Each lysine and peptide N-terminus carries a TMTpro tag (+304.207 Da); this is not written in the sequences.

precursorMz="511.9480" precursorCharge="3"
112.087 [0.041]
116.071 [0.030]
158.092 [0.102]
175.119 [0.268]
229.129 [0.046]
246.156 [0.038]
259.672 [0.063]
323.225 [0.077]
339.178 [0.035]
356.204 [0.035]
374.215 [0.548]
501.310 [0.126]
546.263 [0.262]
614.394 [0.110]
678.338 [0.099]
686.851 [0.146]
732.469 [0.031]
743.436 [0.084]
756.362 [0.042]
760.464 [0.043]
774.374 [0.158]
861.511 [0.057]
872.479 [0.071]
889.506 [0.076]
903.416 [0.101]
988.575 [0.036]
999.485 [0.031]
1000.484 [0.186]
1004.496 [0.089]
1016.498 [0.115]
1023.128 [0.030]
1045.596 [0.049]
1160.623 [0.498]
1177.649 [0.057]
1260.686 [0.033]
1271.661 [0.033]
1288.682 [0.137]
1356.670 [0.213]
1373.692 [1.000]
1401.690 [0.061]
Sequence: GRLEEVGN[+0.9840]QAR
Certainty: 99%
Modifications: deamidation on N8
Calculated mass: 1532.8232 Da
Precursor error: -0.6 ppm
Explained intensity: 61%
From protein: Apolipoprotein E (Apoe, P08226)
Observed mass: 1532.822 Da
Residues the ladder does not order: G1-R2
Assigned peaks: Imm-R-NH3 at 112.087, y1-NH3 at 158.092, y1 at 175.119, y2-NH3 at 229.129, y2 at 246.156, b2^2 at 259.672, y3-H2O at 356.204, y3 at 374.215, b2-NH3 at 501.310, y5 at 546.263, b3-NH3 at 614.394, a4 at 732.469, b4-NH3 at 743.436, y7-H2O at 756.362, b4 at 760.464, y7 at 774.374, a5 at 861.511, b5-NH3 at 872.479, b5 at 889.506, y8 at 903.416, b6 at 988.575, y9 at 1016.498, b7 at 1045.596, b8 at 1160.623, a9 at 1260.686, b9-NH3 at 1271.661, b9 at 1288.682

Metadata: Source species: Mus musculus. Sample conditions: strain: C57BL/6J; genotype: wild type; mixed in run: ages 6, 15, 24 and 30 months. Cleaved with trypsin. The instrument was Orbitrap Fusion Lumos.